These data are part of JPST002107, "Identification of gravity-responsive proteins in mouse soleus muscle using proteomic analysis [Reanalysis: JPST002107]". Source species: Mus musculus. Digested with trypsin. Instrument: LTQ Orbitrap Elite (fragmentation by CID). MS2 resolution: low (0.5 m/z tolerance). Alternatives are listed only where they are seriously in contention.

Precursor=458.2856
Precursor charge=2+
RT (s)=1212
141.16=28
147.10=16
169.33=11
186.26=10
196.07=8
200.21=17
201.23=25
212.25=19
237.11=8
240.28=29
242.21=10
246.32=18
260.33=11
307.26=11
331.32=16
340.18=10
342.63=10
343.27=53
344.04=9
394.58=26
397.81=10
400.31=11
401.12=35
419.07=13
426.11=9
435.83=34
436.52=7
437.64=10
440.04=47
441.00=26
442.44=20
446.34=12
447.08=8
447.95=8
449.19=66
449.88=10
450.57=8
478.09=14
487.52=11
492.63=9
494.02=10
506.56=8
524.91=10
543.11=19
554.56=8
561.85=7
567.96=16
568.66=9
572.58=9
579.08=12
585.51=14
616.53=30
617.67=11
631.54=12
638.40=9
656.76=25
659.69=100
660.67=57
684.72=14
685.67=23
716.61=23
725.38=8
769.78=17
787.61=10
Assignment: (+57.02)-AKSQIALK
Confidence: 0.80
Not ruled out: other, 0.20
Precursor neutral mass: 914.557 Da
Marked peaks: {"y_2": 260.33, "y_3": 331.32, "y_5": 572.58, "y_6": 659.69, "y_7": 787.61, "b_4^2+": 237.11, "b_5": 585.51, "b_6": 656.76, "b_7": 769.78, "y_5-18": 554.56, "b_2-17": 240.28, "precursor-18^2+": 449.19}